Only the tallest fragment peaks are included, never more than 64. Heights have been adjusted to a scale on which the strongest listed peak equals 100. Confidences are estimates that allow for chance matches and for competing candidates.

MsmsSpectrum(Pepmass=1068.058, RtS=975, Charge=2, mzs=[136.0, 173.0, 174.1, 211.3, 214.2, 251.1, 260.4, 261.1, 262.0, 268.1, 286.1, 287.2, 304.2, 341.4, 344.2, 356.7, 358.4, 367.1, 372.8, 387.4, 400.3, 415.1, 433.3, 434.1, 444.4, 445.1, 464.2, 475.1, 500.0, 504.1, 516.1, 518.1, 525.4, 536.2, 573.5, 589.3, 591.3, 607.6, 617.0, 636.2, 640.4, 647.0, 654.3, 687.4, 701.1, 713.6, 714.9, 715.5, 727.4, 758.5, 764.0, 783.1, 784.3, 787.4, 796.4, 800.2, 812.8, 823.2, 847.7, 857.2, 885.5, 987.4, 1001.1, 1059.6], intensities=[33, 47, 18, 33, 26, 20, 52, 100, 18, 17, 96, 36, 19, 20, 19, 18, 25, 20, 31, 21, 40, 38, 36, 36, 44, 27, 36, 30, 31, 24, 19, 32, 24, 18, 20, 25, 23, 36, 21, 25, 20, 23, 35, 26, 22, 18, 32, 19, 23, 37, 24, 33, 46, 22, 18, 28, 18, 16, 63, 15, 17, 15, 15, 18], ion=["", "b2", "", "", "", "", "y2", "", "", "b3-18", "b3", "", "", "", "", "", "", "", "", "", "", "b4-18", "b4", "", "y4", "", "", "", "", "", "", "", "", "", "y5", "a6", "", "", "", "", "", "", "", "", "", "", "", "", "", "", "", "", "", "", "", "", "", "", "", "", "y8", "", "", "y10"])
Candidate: TALM(+15.99)LAC(+57.02)EIGSSNVVEALIK - very high, 99%
PTMs: oxidation on M4 and carbamidomethylation on C7; Formula: C91H159N23O31S2; Backbone bonds with an ion: 8 of 19; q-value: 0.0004; Measured neutral mass: 2134.101 Da

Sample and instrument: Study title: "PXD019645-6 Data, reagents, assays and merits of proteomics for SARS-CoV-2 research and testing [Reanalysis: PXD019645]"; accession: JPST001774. The enzyme used for digestion was trypsin. The instrument in this experiment was Orbitrap Fusion Lumos. Fragments were measured at unit resolution, so match them within 0.5 m/z.